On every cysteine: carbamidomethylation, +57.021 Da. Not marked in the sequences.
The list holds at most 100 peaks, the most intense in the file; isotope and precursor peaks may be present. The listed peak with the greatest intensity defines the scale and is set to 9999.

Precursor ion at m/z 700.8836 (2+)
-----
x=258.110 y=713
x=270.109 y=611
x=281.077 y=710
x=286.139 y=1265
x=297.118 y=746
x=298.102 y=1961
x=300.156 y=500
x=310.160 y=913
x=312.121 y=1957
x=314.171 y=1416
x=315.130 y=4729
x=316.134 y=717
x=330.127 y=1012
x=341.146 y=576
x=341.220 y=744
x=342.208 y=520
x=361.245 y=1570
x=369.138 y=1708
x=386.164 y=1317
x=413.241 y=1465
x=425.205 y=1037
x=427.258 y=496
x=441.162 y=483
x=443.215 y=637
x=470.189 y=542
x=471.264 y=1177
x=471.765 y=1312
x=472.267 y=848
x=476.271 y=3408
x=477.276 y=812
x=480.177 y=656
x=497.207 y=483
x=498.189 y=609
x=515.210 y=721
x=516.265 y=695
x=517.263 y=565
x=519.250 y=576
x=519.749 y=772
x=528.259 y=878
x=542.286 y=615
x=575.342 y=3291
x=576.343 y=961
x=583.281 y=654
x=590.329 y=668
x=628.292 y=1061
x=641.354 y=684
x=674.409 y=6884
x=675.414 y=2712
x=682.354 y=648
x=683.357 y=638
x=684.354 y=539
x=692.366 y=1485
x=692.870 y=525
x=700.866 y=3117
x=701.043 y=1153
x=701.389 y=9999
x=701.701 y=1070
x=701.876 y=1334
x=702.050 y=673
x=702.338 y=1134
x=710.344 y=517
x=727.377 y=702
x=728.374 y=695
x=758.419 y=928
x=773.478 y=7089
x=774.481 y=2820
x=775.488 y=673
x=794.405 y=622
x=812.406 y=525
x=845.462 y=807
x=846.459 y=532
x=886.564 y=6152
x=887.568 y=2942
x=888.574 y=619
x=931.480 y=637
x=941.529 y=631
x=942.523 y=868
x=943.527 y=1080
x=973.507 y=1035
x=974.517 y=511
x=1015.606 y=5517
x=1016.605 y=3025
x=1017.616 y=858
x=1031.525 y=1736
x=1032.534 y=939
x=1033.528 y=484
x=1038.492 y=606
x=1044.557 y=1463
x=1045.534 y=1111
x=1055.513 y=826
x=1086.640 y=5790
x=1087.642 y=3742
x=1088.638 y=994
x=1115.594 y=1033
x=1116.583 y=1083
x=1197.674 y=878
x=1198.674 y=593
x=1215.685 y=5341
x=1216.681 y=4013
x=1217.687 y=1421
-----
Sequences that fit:
  GQEAELVVVDLTK (confidence 0.99)
Modified residues: none | Calculated mass: 1399.7559 Da | Intensity explained: 62% | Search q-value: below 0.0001 | Protein's organism: Myxococcus xanthus | Precursor neutral mass: 1399.753 Da | Stretches of unproven order: G1-Q2, L11-K13
Annotation: 361.245 (y3) | 476.271 (y4) | 575.342 (y5) | 674.409 (y6) | 773.478 (y7) | 886.564 (y8) | 1015.606 (y9) | 1086.640 (y10) | 1215.685 (y11) | 315.130 (b3) | 386.164 (b4) | 515.210 (b5) | 628.292 (b6) | 1197.674 (y11-H2O) | 297.118 (b3-H2O) | 298.102 (b3-NH3) | 369.138 (b4-NH3) | 692.366 (precursor-NH3++) | 258.110 (internal-QE) | 312.121 (internal-EAE-H2O) | 314.171 (internal-AEL) | 330.127 (internal-EAE) | 413.241 (internal-AELV) | 427.258 (internal-VVDL) | 443.215 (internal-EAEL) | 316.134 (b3 13C) | 477.276 (y4 13C) | 576.343 (y5 13C) | 675.414 (y6 13C) | 692.870 (precursor-NH3++ 13C) | 774.481 (y7 13C) | 775.488 (y7 13C2) | 887.568 (y8 13C) | 888.574 (y8 13C2) | 1016.605 (y9 13C) | 1017.616 (y9 13C2) | 1087.642 (y10 13C) | 1088.638 (y10 13C2) | 1198.674 (y11-H2O 13C) | 1216.681 (y11 13C) | 1217.687 (y11 13C2)

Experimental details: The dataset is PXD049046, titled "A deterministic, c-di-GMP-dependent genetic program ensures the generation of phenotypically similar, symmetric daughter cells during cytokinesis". In terms of species, the sample is from Myxococcus xanthus. The study asks how the diguanylate cyclase DmxA is recruited to the cell division site in Myxococcus xanthus and how its cytokinesis-timed c-di-GMP burst yields phenotypically similar daughter cells. Proximity labelling with miniTurbo-tagged baits (DmxA, FtsK) versus an sfGFP-miniTurbo control was used in cephalexin-treated cells to find divisome partners. The sample: material: cells; treatment: biotin 100 µM and cephalexin 35 µg/ml; time: 4 h; medium: 1% CTT liquid medium; extract: streptavidin enrichment of biotinylated proteins, on-bead tryptic digest. Digest: trypsin. Instrument and fragmentation method: Orbitrap Exploris 480, HCD.